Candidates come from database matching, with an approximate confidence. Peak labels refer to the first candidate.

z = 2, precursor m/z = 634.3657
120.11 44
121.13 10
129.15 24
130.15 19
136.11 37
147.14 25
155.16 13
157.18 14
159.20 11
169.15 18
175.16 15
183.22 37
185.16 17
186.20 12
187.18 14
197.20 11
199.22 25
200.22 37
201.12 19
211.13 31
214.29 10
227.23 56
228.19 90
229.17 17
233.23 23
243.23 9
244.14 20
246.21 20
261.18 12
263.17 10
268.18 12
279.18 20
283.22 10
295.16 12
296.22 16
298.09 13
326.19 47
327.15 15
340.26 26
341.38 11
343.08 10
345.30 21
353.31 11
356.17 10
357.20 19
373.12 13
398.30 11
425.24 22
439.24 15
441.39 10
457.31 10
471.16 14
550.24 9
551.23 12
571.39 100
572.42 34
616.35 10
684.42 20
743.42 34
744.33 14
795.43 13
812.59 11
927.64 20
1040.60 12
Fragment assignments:
147.14	y1 +K
246.21	y2 +V
345.30	y3 +V
571.39	y5 +PE
684.42	y6 +I
812.59	y7 +Q
927.64	y8 +D
1040.60	y9 +L
228.19	b2 +IN
129.15	y1-H2O
457.31	y4-NH3
211.13	b2-NH3
439.24	b4-NH3
200.22	a2
572.42	y5 M+1
Candidates, best first:
1) INLDQIPEVVK (confidence 99%)
Modifications: none; Molecular formula: C57H98N14O18; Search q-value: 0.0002; Protein match: Glycine--tRNA ligase (408392, A0A7M7R6D3); Residues: 703-713; Species: Apis mellifera

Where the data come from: The sample originates from Apis mellifera. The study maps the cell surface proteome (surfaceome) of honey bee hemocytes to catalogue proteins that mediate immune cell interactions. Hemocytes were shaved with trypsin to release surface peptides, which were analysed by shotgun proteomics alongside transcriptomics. Recorded for this sample: material: hemocytes; extract: cell-surface tryptic shaving peptides. The digesting enzyme was trypsin. Spectra from Orbitrap Exploris 240, fragmentation method HCD. Fragment m/z values are accurate only to about 0.5.